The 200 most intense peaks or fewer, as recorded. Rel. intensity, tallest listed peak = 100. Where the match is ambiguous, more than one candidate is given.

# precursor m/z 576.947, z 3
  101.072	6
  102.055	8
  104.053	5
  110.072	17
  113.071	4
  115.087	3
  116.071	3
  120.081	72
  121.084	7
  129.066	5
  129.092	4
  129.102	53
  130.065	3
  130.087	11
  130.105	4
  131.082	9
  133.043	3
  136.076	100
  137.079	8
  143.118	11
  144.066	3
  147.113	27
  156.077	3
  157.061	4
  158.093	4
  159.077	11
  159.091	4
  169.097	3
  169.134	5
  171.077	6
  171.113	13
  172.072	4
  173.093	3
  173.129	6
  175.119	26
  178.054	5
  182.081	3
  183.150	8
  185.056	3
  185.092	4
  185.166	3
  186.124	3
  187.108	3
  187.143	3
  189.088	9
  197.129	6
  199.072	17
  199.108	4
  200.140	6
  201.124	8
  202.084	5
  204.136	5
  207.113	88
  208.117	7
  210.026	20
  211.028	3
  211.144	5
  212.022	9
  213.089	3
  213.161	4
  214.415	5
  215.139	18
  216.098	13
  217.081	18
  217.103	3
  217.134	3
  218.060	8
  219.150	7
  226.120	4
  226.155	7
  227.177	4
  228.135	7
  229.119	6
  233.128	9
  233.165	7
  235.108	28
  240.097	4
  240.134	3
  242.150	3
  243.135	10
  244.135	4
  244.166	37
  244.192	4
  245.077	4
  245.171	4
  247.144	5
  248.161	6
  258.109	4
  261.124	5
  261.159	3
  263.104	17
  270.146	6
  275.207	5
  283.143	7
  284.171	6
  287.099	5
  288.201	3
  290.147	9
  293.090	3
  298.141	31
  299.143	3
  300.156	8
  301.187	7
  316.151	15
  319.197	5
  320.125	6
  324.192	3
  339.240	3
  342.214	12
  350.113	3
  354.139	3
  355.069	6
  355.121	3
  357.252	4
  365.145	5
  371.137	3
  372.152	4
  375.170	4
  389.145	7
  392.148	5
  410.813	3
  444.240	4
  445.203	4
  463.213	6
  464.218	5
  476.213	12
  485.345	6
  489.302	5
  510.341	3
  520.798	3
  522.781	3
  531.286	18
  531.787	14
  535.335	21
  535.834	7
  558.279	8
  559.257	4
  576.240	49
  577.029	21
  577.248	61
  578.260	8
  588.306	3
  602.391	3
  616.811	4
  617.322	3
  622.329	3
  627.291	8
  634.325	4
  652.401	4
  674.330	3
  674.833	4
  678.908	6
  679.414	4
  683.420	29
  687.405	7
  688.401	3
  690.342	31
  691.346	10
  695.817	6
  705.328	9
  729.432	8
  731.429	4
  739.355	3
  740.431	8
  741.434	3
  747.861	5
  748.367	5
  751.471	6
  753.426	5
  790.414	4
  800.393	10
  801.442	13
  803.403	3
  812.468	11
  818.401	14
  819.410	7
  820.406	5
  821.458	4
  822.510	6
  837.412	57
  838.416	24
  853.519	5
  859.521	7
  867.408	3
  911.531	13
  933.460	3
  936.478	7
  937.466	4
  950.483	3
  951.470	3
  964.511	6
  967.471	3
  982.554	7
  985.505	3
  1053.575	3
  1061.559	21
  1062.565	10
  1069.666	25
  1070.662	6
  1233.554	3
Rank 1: AYFDGNPYNSDKLPK 0.99
Modified residues: none; Molecular formula: C79H113N19O25; Calculated mass: 1727.8155 Da; Bond coverage: 11 of 14; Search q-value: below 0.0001; Order not shown by the fragments: A1-Y2, D4-G5, S10-D11
Interpreted peaks: immonium F = 120.081, immonium F 13C = 121.084, y1-H2O = 129.102, y1-NH3 = 130.087, y1-H2O 13C = 130.105, immonium Y = 136.076, immonium Y 13C = 137.079, y1 = 147.113, a2 = 207.113, a2 13C = 208.117, y2-H2O = 226.155, b2 = 235.108, y2 = 244.166, y2 13C = 245.171, DGN internal = 287.099, FDG internal = 320.125, y3-H2O = 339.240, y3 = 357.252, YNS internal = 365.145, NPY internal = 375.170, NSDK internal = 445.203, y4 = 485.345, y9^2 = 531.286, y9^2 13C = 531.787, y10^2 = 588.306, y12^2 = 674.330, y12^2 13C = 674.833, y6 = 687.405, y13-NH3^2 = 739.355, y13^2 = 747.861, y13^2 13C = 748.367, y7 = 801.442, y8 = 964.511, y9 = 1061.559, y9 13C = 1062.565

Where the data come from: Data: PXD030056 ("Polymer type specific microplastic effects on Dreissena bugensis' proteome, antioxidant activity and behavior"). Taxon: Dreissena rostriformis bugensis. Sample conditions: material: digestive gland. Enzyme: trypsin. Source instrument: Q Exactive HF-X.